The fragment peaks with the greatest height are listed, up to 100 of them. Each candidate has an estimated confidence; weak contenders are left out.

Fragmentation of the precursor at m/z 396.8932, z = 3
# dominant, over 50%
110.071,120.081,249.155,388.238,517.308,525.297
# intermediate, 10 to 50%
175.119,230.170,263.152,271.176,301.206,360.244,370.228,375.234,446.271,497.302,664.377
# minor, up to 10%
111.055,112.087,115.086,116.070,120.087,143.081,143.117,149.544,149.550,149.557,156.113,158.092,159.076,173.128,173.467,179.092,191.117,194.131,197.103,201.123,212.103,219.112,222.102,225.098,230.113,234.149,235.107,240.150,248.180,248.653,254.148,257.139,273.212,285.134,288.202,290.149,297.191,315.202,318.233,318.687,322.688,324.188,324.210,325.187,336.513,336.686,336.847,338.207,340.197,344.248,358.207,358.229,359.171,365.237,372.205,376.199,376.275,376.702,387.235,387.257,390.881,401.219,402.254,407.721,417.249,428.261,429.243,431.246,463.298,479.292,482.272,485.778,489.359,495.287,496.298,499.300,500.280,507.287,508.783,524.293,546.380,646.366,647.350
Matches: {"(+229.16)-ASHFAASLR": "99%"}
Modifications: a TMT 6/10/11-plex tag on the N-terminus | Theoretical neutral mass: 1187.6614 Da | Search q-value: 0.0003 | Protein: Phospholipase (CTHT_0038480, G0S8L2) | Position in protein: 684-692 | Protein's organism: Chaetomium thermophilum | Measured neutral mass: 1187.658 Da
Explained peaks: immonium H 110.071, immonium R-NH3 112.087, int(AA-CO) 115.086, immonium F 120.081, int(AA) 143.081, y_1-NH3 158.092, int(AS) 159.076, int(SL-CO) 173.128, y_1 175.119, int(FA-CO) 191.117, int(SH-CO) 197.103, int(SL) 201.123, int(AAS-H2O) 212.103, int(FA) 219.112, int(SH) 225.098, int(AAS) 230.113, intact tag 230.170, b_3-H2O 2+ 254.148, int(HF-CO) 257.139, b_3 2+ 263.152, y_2-NH3 271.176, a_1 273.212, int(HF) 285.134, y_2 288.202, int(FAA) 290.149, b_1 301.206, b_4 2+ 336.686, y_3-NH3 358.207, a_2 360.244, b_2-H2O 370.228, b_5 2+ 372.205, y_3 375.234, b_2 388.238, y_7 2+ 401.219, b_6 2+ 407.721, y_4-H2O 428.261, y_4-NH3 429.243, y_4 446.271, a_3 497.302, y_5-H2O 499.300, y_5-NH3 500.280, b_3-H2O 507.287, y_5 517.308, b_3 525.297, y_6-H2O 646.366, y_6-NH3 647.350, y_6 664.377

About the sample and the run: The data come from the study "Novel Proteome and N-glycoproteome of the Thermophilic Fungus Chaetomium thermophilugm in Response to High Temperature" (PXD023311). The sample under study is from Thermochaetoides thermophila. Experimental condition: strain: CGMCC 3.17990; material: mycelium; medium: CCM medium; time: 3 days growth; temperature: 30, 50 and 55 °C mixed in one TMT set; fraction: 7. The protease here was trypsin. Mass spectrometer: Q Exactive Plus. Fragmentation method: HCD.